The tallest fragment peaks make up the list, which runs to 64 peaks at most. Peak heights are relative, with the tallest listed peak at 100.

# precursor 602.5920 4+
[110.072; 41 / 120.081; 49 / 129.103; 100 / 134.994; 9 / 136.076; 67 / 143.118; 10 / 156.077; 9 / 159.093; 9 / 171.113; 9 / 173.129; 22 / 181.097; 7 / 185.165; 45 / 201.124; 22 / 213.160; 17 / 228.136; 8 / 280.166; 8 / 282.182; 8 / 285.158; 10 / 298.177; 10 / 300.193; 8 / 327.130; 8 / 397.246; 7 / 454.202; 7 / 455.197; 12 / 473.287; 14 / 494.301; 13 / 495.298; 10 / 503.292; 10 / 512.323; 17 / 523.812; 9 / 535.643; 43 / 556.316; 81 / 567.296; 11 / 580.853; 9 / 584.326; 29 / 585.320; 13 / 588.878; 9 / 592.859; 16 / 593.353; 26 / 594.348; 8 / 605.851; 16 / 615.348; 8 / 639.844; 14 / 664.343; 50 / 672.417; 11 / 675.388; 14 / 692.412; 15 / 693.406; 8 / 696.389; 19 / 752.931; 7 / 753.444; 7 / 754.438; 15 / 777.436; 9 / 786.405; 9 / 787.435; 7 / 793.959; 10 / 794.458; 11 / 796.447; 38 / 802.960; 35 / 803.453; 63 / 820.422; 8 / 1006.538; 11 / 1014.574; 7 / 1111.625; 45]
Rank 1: KVGINYQPPTVVPGGDLAKVQRA
Confidence: 90%
Other contenders: none close
Mods: none | Formula: C108H179N31O31 | Mass error: +0.2 ppm | Backbone bonds with an ion: 9 of 22 | Observed mass: 2406.339 Da | Residues whose order the peaks leave open: K1-N5, P9-V11, G14-L17, A18-K19, V20-A23
Fragment assignments: y4 (473.287), y6 (672.417), y10 (1014.574), y11 (1111.625), y11(2+) (556.316), y12(2+) (605.851), y15(2+) (754.438), y15(3+) (503.292), y16(2+) (802.960), y16(3+) (535.643), b5 (512.323), b6 (675.388), b7 (803.453), y16-H2O(2+) (793.959), y16-NH3(2+) (794.458), b5-NH3 (495.298), internal PTV-H2O (280.166), internal TVV-H2O (282.182), internal GIN (285.158), internal PTV (298.177), internal TVV (300.193), internal PGGD (327.130), internal PTVV (397.246), internal PPTVV (494.301), Y immonium (136.076)

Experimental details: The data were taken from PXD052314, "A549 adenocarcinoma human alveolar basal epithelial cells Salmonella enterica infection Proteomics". Organisms in this study: Escherichia coli and Homo sapiens. A549 cells infected with Salmonella enterica; MAPP proteasome-peptide isolation, proteasome pull-down and whole-cell extract; trypsin digestion for shotgun; label-free LC-MS/MS on Orbitrap Exploris 480. Experimental condition: strain: A549; material: cells. Keep in mind that nobody digested this sample with a protease before measuring it. Mass spectrometer: Orbitrap Exploris 480. Fragmentation method: HCD.